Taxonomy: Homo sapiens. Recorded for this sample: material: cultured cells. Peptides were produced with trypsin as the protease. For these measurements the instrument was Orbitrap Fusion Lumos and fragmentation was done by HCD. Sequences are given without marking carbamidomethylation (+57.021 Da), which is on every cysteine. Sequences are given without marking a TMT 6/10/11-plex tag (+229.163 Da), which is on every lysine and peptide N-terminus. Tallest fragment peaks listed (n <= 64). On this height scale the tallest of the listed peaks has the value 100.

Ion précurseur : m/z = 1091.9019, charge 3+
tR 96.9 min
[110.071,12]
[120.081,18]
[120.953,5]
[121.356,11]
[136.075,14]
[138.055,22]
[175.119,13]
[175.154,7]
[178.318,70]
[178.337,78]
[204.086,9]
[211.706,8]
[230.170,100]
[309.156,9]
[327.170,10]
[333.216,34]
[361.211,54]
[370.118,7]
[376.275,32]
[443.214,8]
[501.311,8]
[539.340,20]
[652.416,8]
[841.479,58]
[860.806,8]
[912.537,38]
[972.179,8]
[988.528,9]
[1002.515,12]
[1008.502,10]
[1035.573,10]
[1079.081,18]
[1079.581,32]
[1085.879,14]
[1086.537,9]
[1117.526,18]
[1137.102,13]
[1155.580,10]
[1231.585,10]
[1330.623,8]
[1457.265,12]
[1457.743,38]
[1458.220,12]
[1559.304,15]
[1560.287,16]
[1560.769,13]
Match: MPTQSEVDNVFDTGLRDVQPYLYK (high)
Modified residues: only the fixed ones
Chemical formula: C141[13C]8H231N33[15N]2O45S
Calculated mass: 3272.6793 Da
Matched intensity: 46%
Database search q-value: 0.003
Species: Homo sapiens
Observed mass: 3272.684 Da
Residues the ladder does not order: P2-V7, V10-D12, T13-Q19, P20-L22
Peaks accounted for:
m/z 376.275: y1
m/z 539.340: y2
m/z 912.537: y5
m/z 841.479: y12++
m/z 1079.081: y16++
m/z 361.211: b1
m/z 1002.515: b7
m/z 1231.585: b9
m/z 333.216: a1
m/z 120.081: immonium F
m/z 136.075: immonium Y
m/z 230.170: whole tag
m/z 1079.581: y16++ M+1